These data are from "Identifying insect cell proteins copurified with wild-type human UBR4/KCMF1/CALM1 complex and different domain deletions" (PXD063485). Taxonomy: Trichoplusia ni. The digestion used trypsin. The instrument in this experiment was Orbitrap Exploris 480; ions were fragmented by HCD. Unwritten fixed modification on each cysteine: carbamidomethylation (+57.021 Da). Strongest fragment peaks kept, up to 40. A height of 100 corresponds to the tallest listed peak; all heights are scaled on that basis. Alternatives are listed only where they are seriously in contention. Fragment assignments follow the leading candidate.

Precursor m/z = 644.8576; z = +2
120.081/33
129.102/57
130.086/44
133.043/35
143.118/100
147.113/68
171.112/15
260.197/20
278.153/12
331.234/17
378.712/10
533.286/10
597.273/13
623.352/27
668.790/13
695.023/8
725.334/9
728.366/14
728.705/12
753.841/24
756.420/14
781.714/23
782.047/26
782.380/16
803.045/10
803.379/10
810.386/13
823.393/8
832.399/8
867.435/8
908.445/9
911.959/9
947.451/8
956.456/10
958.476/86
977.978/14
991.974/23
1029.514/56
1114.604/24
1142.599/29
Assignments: none
Plausible peptides: unassigned